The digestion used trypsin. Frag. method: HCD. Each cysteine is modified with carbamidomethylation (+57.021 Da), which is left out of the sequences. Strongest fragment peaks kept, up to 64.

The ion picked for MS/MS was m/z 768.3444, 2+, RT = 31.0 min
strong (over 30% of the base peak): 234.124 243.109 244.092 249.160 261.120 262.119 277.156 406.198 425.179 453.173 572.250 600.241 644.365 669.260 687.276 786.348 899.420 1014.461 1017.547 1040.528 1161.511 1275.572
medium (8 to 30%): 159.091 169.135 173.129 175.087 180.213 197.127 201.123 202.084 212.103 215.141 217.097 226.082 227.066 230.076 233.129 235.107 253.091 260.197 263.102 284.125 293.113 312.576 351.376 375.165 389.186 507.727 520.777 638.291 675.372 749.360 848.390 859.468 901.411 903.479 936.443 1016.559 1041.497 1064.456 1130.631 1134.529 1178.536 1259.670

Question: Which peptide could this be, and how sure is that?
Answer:
1. AEDHFSVIDFNQN: confident

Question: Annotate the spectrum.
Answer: b9 at 1014.461, y2-H2O at 243.109, b7 at 786.348, b6-H2O at 669.260, b11 at 1275.572, b5 at 600.241, y2 at 261.120, b4 at 453.173, b6 at 687.276, b10-H2O^2 at 572.250, b8 at 899.420, a4 at 425.179, y2-NH3 at 244.092, b10 at 1161.511, b11^2 at 638.291, b9^2 at 507.727, y3 at 375.165, y8 at 936.443

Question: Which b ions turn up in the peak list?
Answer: b4, b5, b6, b7, b8, b9, b10 and b11.